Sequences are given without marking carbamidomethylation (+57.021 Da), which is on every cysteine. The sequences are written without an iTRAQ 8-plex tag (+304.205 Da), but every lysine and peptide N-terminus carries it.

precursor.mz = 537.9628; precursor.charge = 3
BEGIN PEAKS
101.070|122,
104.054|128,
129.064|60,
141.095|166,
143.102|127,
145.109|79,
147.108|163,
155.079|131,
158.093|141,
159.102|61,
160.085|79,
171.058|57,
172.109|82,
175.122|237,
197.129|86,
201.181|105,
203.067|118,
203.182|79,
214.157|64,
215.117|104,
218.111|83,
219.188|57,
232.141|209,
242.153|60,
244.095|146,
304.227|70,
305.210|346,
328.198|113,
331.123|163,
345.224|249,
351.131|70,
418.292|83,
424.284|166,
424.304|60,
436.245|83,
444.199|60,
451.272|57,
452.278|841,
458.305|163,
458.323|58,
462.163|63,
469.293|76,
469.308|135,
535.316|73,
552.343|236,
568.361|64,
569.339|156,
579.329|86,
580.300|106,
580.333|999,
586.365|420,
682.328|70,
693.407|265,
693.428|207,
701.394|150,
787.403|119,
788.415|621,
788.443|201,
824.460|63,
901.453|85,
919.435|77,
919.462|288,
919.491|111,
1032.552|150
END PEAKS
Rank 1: FQIMSDQIIGR [0.99]
PTMs: only the fixed ones | Formula: C64[13C]7H118N19[15N]O20S | Intensity explained: 64% | Protein: Heat shock factor-binding protein 1 (Hsbp1, Q9CQZ1) | Organism: Mus musculus | Observed mass: 1610.867 Da
Interpreted peaks: 101.070 is immonium Q | 104.054 is immonium M | 158.093 is y1-NH3 | 175.122 is y1 | 203.067 is internal-SD | 215.117 is y2-NH3 | 232.141 is y2 | 305.210 is cleaved tag | 328.198 is y3-NH3 | 331.123 is internal-SDQ | 345.224 is y3 | 424.284 is a1 | 452.278 is b1 | 458.305 is y4 | 462.163 is internal-MSDQ | 552.343 is a2 | 569.339 is y5-NH3 | 580.333 is b2 | 586.365 is y5 | 693.428 is b3 | 701.394 is y6 | 788.415 is y7 | 824.460 is b4 | 901.453 is y8-H2O | 919.462 is y8 | 1032.552 is y9

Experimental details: The specimen is from Mus musculus. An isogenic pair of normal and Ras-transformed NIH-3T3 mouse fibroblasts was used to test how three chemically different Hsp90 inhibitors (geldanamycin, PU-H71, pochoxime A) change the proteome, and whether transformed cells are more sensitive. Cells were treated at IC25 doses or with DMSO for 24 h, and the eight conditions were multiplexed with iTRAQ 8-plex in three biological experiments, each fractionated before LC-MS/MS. Recorded for this sample: material: cultured fibroblast cells; time: 24 h treatment; medium: DMEM with 10% fetal bovine serum; mixed in run: normal NIH-3T3 and Ras-transformed NIH-3T3 cells treated with vehicle (DMSO), geldanamycin, PU-H71 or pochoxime A. The proteins were cleaved with trypsin. The instrument in this experiment was TripleTOF 5600.